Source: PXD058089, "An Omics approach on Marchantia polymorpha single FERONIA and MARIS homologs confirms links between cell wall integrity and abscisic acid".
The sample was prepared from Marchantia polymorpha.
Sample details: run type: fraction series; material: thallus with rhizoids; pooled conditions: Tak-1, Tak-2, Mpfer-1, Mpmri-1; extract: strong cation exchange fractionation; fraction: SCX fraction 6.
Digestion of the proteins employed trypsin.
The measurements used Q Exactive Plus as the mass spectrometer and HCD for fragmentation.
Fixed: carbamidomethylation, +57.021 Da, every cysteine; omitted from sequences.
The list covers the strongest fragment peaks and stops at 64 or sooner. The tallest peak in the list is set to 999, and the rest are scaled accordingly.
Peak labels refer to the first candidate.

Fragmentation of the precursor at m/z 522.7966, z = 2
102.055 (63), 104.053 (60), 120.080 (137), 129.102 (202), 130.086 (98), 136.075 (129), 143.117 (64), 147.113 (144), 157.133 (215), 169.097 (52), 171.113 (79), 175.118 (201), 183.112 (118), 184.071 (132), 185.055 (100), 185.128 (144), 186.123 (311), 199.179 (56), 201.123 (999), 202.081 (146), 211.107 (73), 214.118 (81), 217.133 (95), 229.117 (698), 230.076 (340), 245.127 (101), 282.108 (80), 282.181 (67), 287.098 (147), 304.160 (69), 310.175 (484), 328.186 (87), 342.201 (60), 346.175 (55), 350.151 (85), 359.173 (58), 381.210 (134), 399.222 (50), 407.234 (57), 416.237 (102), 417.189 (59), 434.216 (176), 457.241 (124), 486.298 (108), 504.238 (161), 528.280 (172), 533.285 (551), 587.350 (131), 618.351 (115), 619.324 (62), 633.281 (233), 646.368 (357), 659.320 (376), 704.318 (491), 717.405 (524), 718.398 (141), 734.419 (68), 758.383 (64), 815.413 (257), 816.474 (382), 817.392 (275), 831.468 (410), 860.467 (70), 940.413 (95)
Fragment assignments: a1 (102.06), imm M (104.05), internal VA-CO (143.12), internal AI-CO (157.13), internal VA (171.11), y1 (175.12), internal AI (185.13), a2 (201.12), b2-H2O (211.11), b2 (229.12), b3-H2O (310.18), b3 (328.19), internal VMQ (359.17), b4-H2O (381.21), b4 (399.22), y3-NH3 (417.19), y3 (434.22), y4 (533.29), y5 (646.37), y6 (717.41), y7 (816.47)
Rank 1: EVVAIVMQR (high)
PTMs: none
Elemental formula: C45H81N13O13S
Theoretical neutral mass: 1043.5798 Da
Error: -1.1 ppm
Backbone bonds with an ion: 6 of 8
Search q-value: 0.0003
Organism: Marchantia polymorpha
Neutral mass: 1043.579 Da
Order not shown by the fragments: E1-V2, M7-Q8
Likely co-fragmented peptide: DLLAEAEER/2 at m/z 523.26, with y2 (304.16), b3 (342.20), y4 (504.24), y5 (633.28), y6 (704.32)